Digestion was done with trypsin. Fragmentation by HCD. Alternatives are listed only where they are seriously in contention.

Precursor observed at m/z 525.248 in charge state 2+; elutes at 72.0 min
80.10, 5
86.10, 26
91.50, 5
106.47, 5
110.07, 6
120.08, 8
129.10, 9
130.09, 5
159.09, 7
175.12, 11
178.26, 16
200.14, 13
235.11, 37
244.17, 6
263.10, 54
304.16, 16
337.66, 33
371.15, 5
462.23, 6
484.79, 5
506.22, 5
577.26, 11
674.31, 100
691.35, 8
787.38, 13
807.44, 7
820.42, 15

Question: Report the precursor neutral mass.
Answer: The neutral mass is 1048.481 Da, from (m/z − 1.00728) × 2.

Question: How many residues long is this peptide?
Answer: It contains 9 residues.

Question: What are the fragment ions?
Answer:
y1 +R	175.12
y2 +E	304.16
y4 +SD	506.22
y5 +A	577.26
y6 +P	674.31
y6^2+	337.66
b2 +DF	263.10
a2	235.11
immonium L/I	86.10
immonium F	120.08

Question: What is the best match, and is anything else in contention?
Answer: DFLPASDER
Chance of being right: 99%

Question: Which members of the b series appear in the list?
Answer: b2.

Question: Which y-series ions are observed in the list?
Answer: y1, y2, y4, y5 and y6.

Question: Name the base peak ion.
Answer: That peak, m/z 674.31, is y6: the last 6 residues (PASDER), charge 1+.

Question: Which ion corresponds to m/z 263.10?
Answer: That's b2 at m/z 263.10, in other words the first 2 residues (DF), charge 1+.